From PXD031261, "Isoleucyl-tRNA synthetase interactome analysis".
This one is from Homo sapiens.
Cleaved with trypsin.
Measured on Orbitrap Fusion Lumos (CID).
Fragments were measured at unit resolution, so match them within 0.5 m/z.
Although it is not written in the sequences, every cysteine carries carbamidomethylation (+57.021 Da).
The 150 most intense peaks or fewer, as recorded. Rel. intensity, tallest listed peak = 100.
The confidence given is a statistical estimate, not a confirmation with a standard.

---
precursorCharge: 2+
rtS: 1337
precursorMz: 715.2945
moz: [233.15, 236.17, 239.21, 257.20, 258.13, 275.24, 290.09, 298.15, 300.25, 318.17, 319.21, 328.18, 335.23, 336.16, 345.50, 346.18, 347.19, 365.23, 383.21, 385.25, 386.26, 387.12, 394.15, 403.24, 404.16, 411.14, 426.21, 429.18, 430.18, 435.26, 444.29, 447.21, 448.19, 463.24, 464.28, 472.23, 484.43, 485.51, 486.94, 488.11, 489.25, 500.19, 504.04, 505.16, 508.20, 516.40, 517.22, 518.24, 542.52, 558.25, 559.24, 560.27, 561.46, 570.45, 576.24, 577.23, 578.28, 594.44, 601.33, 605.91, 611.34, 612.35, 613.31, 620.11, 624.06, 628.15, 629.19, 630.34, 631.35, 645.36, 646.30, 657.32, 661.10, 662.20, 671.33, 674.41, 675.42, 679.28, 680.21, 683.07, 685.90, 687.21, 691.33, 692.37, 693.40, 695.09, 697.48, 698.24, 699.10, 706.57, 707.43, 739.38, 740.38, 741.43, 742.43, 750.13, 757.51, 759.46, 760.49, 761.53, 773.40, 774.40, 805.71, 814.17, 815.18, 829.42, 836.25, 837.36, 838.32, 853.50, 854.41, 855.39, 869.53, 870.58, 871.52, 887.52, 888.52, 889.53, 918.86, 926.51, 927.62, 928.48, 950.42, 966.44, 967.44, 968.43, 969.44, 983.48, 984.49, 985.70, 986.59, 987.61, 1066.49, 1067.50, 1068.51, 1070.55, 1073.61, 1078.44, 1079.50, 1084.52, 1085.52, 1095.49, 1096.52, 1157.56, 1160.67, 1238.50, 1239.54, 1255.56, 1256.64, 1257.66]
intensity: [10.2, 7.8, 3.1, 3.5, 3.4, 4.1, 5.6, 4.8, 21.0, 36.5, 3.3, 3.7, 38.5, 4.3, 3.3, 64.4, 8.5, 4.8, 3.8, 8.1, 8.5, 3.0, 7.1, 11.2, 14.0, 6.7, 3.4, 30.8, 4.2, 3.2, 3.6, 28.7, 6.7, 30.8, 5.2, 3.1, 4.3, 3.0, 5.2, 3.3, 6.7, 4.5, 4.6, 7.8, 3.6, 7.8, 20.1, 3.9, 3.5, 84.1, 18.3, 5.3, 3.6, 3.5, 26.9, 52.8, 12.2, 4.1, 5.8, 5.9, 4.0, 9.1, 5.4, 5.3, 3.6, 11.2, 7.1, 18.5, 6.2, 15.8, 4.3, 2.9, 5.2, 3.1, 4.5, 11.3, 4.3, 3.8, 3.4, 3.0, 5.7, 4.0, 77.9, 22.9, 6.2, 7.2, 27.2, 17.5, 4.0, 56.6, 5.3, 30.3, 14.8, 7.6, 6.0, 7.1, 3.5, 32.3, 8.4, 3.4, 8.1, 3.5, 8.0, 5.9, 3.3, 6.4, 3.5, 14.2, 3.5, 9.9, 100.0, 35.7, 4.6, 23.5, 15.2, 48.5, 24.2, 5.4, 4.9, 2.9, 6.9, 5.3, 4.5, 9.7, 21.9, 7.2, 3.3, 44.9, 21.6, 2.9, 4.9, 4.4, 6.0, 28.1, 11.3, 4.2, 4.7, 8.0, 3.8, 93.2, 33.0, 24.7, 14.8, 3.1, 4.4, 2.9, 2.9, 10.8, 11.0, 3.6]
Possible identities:
  [+27.9949]-M[+15.9949]GITEYNNQCR (90%)
Calculated monoisotopic mass: 1428.5762 Da | Error: -1.2 ppm | Intensity explained: 59% | Backbone bonds with an ion: 9 of 10 | Source protein: Isoleucine--tRNA ligase, cytoplasmic (IARS1, P41252) | Taxon: Homo sapiens
What each peak is:
m/z 854.41: y6
m/z 1084.52: y8
m/z 558.25: b5-H2O
m/z 691.33: y5
m/z 346.18: b3
m/z 706.57: precursor-H2O 2+
m/z 577.23: y4
m/z 983.48: y7
m/z 335.23: y2
m/z 318.17: a3
m/z 855.39: y6 iso1
m/z 1085.52: y8 iso1
m/z 463.24: y3
m/z 429.18: b4-H2O
m/z 739.38: b6
m/z 447.21: b4
m/z 1067.50: y8-NH3 or a9
m/z 576.24: b5
m/z 1095.49: b9
m/z 692.37: y5 iso1
m/z 967.44: b8
m/z 984.49: y7 iso1
m/z 740.38: b6 iso1
m/z 1096.52: b9 iso1
m/z 837.36: y6-NH3
m/z 578.28: y4 iso1
m/z 1255.56: b10
m/z 233.15: b2
m/z 853.50: b7
m/z 966.44: y7-NH3
m/z 1078.44: b9-NH3
m/z 968.43: b8 iso1
m/z 448.19: b4 iso1
m/z 1066.49: y8-H2O
m/z 464.28: y3 iso1
m/z 950.42: b8-NH3
m/z 430.18: b4-H2O iso1
m/z 1079.50: b9-NH3 iso1
m/z 328.18: b3-H2O
m/z 838.32: y6-NH3 iso1
m/z 1238.50: b10-NH3
m/z 1239.54: b10-NH3 iso1